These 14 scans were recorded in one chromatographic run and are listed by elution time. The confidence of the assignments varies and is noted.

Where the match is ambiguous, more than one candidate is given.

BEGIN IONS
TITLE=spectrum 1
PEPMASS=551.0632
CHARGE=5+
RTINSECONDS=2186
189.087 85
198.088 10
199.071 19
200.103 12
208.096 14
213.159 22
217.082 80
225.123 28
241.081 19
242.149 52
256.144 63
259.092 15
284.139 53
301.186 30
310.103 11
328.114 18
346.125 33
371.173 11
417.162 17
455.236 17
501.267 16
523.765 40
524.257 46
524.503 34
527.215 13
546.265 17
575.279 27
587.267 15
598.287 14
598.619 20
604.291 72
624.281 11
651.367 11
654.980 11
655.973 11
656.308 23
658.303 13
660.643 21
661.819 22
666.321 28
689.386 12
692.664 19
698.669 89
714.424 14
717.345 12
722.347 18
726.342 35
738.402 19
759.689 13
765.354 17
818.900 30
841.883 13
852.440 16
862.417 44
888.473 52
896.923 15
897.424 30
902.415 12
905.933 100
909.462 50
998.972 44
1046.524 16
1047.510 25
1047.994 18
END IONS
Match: IQSEEAPWSSGKEFEHGNSGHRPGK
Est. probability: 99%
Chemical formula: C118H175N37O40
Theoretical neutral mass: 2750.2797 Da
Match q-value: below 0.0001
Neutral mass: 2750.280 Da
Annotated peaks:
SE-CO internal: 189.087
SE-H2O internal: 199.071
SE internal: 217.082
b2-NH3: 225.123
EE-H2O internal: 241.081
b2: 242.149
PW-CO internal: 256.144
EE internal: 259.092
PW internal: 284.139
y3: 301.186
SEE-H2O internal: 328.114
SEE internal: 346.125
PWS internal: 371.173
SEEA internal: 417.162
y9++: 455.236
y10++: 523.765
y15+++: 546.265
y16+++: 575.279
b5: 587.267
y17+++: 604.291
y6: 651.367
b6: 658.303
y12++: 661.819
y18+++: 666.321
y19+++: 698.669
y20+++: 722.347
y13++: 726.342
y7: 738.402
y21+++: 765.354
y15++: 818.900
y8: 852.440
y16++: 862.417
y17-H2O++: 896.923
y17-NH3++: 897.424
y17++: 905.933
y9: 909.462
y18++: 998.972
y10: 1046.524

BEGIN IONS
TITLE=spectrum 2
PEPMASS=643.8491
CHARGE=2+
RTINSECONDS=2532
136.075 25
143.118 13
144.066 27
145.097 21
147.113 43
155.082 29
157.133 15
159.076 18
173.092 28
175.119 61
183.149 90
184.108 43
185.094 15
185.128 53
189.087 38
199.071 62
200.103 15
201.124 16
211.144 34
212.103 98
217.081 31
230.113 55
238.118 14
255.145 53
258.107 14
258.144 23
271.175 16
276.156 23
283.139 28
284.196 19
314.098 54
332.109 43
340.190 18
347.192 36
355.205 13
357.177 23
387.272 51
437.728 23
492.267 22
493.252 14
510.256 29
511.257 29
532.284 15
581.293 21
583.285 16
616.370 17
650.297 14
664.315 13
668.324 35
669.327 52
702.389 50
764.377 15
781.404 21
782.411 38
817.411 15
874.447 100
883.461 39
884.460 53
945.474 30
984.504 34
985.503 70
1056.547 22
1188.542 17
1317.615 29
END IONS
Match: QAVDGTVSPIATK
Est. probability: 50%
Could also be: none of these 50%
Neutral mass: 1285.684 Da
Annotated peaks:
y1: 147.113
b2: 200.103
a3: 271.175
y6: 616.370

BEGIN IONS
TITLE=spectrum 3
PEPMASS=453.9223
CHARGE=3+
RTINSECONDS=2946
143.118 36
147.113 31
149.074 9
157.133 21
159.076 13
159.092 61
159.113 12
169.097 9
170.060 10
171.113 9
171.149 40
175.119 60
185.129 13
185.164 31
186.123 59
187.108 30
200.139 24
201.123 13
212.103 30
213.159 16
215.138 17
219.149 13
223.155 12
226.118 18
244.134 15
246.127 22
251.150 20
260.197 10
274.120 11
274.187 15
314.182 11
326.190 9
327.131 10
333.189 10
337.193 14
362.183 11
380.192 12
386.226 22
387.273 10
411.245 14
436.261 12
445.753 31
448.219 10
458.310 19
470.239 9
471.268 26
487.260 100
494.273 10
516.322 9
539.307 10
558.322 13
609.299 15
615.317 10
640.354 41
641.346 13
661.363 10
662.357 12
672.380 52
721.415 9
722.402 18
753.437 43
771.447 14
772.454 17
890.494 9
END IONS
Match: GGLELHLTQHVR
Est. probability: 99%
Chemical formula: C59H98N20O17
Theoretical neutral mass: 1358.7419 Da
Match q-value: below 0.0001
Neutral mass: 1358.745 Da
Annotated peaks:
y1: 175.119
a3: 200.139
y2: 274.187
y3: 411.245
y7++: 445.753
y4: 539.307
y5: 640.354
y6: 753.437
y7: 890.494

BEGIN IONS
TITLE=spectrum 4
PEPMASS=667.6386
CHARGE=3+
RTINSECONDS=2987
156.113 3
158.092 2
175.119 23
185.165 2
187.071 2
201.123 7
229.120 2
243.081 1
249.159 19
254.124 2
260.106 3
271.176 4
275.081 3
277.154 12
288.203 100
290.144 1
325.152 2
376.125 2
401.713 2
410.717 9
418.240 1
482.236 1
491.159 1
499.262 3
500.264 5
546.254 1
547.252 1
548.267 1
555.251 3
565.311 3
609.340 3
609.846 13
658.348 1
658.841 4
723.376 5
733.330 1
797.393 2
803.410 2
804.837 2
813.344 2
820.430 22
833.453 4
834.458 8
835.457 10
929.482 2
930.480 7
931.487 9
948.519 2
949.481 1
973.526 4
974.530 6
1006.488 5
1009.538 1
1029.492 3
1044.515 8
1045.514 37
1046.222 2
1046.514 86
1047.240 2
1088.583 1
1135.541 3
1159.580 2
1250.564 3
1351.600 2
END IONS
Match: YLVC(cam)NTDEGEPGTFKDR
Est. probability: 99%
Chemical formula: C85H129N23O31S
Theoretical neutral mass: 1999.8946 Da
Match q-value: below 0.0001
Neutral mass: 1999.894 Da
Annotated peaks:
y1-NH3: 158.092
y1: 175.119
a2: 249.159
b2: 277.154
y2: 290.144
C(cam)NT internal: 376.125
y7-H2O++: 401.713
y7++: 410.717
y3: 418.240
y4: 565.311
y6: 723.376
y13++: 733.330
y7-NH3: 803.410
y14-NH3++: 804.837
y14++: 813.344
y7: 820.430
y8: 949.481
y9: 1006.488
y10: 1135.541
y11: 1250.564
y12: 1351.600

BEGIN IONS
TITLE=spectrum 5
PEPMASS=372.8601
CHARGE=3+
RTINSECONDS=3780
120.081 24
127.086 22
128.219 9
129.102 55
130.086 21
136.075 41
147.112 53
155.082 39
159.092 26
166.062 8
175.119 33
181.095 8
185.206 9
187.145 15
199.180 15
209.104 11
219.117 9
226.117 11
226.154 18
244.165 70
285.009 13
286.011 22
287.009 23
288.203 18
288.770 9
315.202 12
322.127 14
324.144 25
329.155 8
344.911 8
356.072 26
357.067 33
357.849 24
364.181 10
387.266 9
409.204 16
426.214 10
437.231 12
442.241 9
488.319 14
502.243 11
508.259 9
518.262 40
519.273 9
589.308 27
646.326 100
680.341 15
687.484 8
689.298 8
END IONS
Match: IWHAMYAPK
Est. probability: 99%
Chemical formula: C54H77N13O11S
Theoretical neutral mass: 1115.5586 Da
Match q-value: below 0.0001
Neutral mass: 1115.558 Da
Annotated peaks:
y1-H2O: 129.102
y1-NH3: 130.086
imm. Y: 136.075
y1: 147.112
imm. W: 159.092
b3++: 219.117
y2-H2O: 226.154
y2: 244.165
y3: 315.202
y7++: 409.204
b3: 437.231
y8++: 502.243
b4: 508.259
y6: 680.341

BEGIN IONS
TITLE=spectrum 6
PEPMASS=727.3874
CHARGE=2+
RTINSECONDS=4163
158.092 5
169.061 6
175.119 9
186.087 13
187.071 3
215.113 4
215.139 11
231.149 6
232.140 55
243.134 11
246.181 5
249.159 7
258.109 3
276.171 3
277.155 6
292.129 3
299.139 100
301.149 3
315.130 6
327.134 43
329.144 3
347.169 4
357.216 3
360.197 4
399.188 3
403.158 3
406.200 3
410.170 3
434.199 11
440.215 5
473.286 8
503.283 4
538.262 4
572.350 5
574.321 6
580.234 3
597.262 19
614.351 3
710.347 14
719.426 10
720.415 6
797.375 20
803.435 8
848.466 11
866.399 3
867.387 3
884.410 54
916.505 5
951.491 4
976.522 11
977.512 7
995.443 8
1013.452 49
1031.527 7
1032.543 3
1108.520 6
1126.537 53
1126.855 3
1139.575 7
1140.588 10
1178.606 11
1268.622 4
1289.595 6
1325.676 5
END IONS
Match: KFFDITQAQEVK
Est. probability: 90%
Chemical formula: C67H104N16O20
Theoretical neutral mass: 1452.7613 Da
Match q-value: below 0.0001
Neutral mass: 1452.760 Da
Annotated peaks:
y2: 246.181
b2: 276.171
y3-H2O: 357.216
y4: 503.283
b4: 538.262
y5: 574.321
y7: 803.435
y8: 916.505
b8: 951.491
y9: 1031.527
y10: 1178.606
y11: 1325.676
Probable second peptide in the scan: YYLESSLYSDGR, charge 2, m/z 726.83; its peaks: y1 175.119, y2 232.140, b2 327.134, y3 347.169, y4 434.199, b3 440.215, y5 597.262, y6 710.347, y7 797.375, y8 884.410, y9 1013.452, y10 1126.537, y11 1289.595

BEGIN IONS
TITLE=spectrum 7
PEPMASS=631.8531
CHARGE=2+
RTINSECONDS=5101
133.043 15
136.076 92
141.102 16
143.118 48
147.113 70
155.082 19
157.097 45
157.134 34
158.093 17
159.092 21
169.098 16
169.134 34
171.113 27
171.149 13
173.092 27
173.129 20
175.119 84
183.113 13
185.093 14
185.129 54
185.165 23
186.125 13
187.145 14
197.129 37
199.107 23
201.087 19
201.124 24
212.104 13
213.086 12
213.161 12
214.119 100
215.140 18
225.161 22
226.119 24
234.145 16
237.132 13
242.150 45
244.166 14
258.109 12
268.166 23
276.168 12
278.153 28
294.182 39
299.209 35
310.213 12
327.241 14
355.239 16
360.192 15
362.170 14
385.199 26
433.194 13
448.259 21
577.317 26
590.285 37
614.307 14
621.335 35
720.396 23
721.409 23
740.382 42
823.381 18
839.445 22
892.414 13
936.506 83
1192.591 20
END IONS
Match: GVGLPVYTEISK
Est. probability: 99%
Chemical formula: C58H95N13O18
Theoretical neutral mass: 1261.6918 Da
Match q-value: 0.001
Neutral mass: 1261.692 Da
Annotated peaks:
imm. Y: 136.076
y1: 147.113
b2: 157.097
a3: 186.125
b3: 214.119
y2: 234.145
GLP internal: 268.166
LPV internal: 310.213
PVY internal: 360.192
y5: 577.317
PVYTE internal: 590.285
y6: 740.382
y7: 839.445
y8: 936.506

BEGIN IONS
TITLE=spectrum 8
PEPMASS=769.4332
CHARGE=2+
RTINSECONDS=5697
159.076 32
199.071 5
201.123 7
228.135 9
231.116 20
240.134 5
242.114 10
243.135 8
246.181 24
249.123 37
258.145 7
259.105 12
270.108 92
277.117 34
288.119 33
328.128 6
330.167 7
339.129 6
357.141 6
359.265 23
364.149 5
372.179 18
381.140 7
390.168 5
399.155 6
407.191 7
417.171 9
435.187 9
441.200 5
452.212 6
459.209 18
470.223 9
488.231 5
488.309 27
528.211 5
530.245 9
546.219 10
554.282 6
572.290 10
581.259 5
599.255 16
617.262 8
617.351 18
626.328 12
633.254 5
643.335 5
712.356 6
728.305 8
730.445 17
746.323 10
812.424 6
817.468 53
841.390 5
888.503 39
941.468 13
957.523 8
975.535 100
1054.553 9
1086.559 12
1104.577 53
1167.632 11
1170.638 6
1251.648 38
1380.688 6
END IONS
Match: LSGILIESVPAGPER
Est. probability: 90%
Chemical formula: C68H116N18O22
Theoretical neutral mass: 1536.8512 Da
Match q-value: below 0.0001
Neutral mass: 1536.852 Da
Annotated peaks:
b2: 201.123
b3-H2O: 240.134
b3: 258.145
y6: 626.328
y8: 812.424
y9: 941.468
y10: 1054.553
y11: 1167.632
Probable second peptide in the scan: GTEFESASLEEIVK, charge 2, m/z 769.88; its peaks: b2 159.076, y2 246.181, b3 288.119, y3 359.265, b4 435.187, y4 488.309, y5 617.351, y7 817.468, y8 888.503, y9 975.535, y10 1104.577, y11 1251.648, y12 1380.688

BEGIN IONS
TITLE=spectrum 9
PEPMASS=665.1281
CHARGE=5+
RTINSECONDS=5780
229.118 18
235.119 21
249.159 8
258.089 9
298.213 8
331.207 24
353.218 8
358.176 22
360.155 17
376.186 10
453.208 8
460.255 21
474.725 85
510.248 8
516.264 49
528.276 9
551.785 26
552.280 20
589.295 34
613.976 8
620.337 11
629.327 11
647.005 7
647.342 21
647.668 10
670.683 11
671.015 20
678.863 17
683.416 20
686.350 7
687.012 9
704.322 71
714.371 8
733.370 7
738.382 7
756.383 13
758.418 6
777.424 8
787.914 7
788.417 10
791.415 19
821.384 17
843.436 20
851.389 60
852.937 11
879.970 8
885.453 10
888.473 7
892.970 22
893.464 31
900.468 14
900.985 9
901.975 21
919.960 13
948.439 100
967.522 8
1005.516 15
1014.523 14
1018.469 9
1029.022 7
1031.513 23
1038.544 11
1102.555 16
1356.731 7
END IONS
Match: EVFAPHIQVYERPHVPGAMGSAPFDEEGVR
Est. probability: 90%
Chemical formula: C149H221N41O44S
Theoretical neutral mass: 3320.6037 Da
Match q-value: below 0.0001
Neutral mass: 3320.604 Da
Annotated peaks:
b2: 229.118
PH internal: 235.119
y3: 331.207
b3-H2O: 358.176
PFD internal: 360.155
b3: 376.186
y4: 460.255
y8++: 474.725
y9++: 510.248
y5: 589.295
y6: 704.322
b14-H2O++: 843.436
y7: 851.389
b15-H2O++: 892.970
b15-NH3++: 893.464
b15++: 901.975
y8: 948.439
b18-H2O++: 1005.516
b18++: 1014.523
Probable second peptide in the scan: LIAPIAM(ox)EEGLR, charge 2, m/z 664.87; its peaks: b3 298.213, y7 821.384, y9 1031.513, y10 1102.555

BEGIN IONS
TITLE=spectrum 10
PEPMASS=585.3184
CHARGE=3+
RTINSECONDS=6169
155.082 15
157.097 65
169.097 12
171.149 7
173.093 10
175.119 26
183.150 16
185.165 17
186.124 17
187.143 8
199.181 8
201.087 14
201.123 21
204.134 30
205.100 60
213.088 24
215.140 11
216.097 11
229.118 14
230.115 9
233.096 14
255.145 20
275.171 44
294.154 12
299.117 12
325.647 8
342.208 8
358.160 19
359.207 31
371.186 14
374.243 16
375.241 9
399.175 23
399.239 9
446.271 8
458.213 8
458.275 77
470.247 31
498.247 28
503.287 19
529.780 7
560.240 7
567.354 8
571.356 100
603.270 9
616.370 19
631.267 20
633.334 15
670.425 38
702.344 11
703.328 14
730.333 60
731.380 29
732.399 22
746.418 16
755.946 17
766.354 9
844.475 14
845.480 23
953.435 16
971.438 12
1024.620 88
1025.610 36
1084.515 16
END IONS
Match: TMGFGHVPGSLVLVSPR
Est. probability: 99%
Chemical formula: C79H128N22O21S
Theoretical neutral mass: 1752.9345 Da
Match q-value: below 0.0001
Neutral mass: 1752.933 Da
Annotated peaks:
PG internal: 155.082
y1: 175.119
SL internal: 201.123
a2: 205.100
b2: 233.096
y2-NH3: 255.145
GHV internal: 294.154
y3: 359.207
GFGH internal: 399.175
y4: 458.275
PGSLVL internal: 567.354
y5: 571.356
a6: 603.270
b6: 631.267
y6: 670.425
a7: 702.344
b7: 730.333
b10-H2O: 953.435
b10: 971.438
y10: 1024.620
b11: 1084.515

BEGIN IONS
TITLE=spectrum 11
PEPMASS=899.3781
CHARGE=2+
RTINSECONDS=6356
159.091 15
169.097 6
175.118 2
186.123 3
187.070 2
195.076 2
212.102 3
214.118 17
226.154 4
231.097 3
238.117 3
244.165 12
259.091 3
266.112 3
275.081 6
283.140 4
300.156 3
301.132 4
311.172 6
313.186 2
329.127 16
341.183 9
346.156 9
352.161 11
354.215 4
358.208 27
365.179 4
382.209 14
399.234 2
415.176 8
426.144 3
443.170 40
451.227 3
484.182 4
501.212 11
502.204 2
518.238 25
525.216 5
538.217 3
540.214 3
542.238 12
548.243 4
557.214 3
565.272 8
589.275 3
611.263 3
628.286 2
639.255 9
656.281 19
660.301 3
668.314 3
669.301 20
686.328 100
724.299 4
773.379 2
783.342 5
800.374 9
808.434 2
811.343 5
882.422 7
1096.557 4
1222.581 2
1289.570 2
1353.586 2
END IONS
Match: EEWGGC(cam)LELWDM(ox)EK
Est. probability: 90%
Chemical formula: C78H112N18O27S2
Theoretical neutral mass: 1796.7386 Da
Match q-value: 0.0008
Neutral mass: 1796.742 Da
Annotated peaks:
imm. W: 159.091
a2: 231.097
b2: 259.091
b4-H2O: 484.182
y4: 538.217
y9-H2O++: 611.263
y5-CH4SO: 660.301
y5: 724.299
y6-CH4SO: 773.379
y11: 1353.586

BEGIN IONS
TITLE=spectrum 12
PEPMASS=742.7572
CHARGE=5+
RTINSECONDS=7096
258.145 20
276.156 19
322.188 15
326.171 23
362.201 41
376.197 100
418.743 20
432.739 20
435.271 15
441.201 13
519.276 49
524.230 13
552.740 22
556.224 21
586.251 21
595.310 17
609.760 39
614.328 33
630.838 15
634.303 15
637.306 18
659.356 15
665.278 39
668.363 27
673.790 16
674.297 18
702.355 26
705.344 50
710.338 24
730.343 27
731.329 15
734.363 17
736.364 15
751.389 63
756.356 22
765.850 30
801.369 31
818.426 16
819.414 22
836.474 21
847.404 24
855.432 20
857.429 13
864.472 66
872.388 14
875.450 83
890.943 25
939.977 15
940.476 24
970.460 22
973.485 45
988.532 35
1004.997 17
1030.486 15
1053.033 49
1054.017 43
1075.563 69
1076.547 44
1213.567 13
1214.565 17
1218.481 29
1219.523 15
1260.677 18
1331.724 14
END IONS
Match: KLLTEEIAHQTAFFGSGDYAALQGGPC(cam)HC(cam)DLFR
Est. probability: 90%
Chemical formula: C164H245N45O50S2
Theoretical neutral mass: 3708.7453 Da
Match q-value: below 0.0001
Neutral mass: 3708.750 Da
Annotated peaks:
y2: 322.188
y3: 435.271
y8++: 552.740
y10++: 609.760
b12-H2O++: 659.356
y11-NH3++: 665.278
b12++: 668.363
y11++: 673.790
y11++ isotope: 674.297
y13++: 765.850
y14++: 801.369
b18++: 973.485

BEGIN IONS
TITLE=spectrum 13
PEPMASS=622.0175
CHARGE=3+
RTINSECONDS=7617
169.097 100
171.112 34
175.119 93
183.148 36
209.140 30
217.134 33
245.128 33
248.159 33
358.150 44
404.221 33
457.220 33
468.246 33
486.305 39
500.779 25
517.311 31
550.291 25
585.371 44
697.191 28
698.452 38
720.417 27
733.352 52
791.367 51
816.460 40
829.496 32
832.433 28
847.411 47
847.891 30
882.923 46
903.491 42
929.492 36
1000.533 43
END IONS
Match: AVAAQPSPDVVMLVTLPR
Est. probability: 90%
Chemical formula: C83H142N22O24S
Theoretical neutral mass: 1863.0288 Da
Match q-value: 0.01
Neutral mass: 1863.031 Da
Annotated peaks:
b2: 171.112
y1: 175.119
y4: 486.305
y5: 585.371
y6: 698.452
y7: 829.496

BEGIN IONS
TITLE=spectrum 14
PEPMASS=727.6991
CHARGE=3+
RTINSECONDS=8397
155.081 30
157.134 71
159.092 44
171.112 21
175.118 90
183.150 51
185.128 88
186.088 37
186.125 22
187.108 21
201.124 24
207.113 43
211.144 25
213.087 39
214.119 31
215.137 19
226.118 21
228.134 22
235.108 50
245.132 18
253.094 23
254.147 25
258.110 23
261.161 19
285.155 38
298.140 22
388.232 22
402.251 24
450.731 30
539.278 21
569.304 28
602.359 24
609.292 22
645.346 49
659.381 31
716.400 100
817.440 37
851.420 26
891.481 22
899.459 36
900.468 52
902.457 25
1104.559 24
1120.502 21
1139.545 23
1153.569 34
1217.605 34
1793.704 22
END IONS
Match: AYADFVLALPAM(ox)QEWAAAAR
Est. probability: 90%
Chemical formula: C100H149N25O28S
Theoretical neutral mass: 2180.0725 Da
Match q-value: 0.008
Neutral mass: 2180.075 Da
Annotated peaks:
imm. W: 159.092
y1: 175.118
a2: 207.113
AAA internal: 214.119
b2: 235.108
AAAA internal: 285.155
y4: 388.232
y11++: 609.292
y6: 645.346
b8: 851.420
y8: 902.457
y10: 1120.502
y11-CH4SO: 1153.569

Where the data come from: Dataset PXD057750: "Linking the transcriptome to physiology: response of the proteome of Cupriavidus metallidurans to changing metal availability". Sample from Cupriavidus metallidurans CH34. Recorded for this sample: medium: Tris-buffered mineral salt medium with sodium gluconate. The protease here was trypsin. MS/MS on Orbitrap Exploris 480, fragmentation by HCD.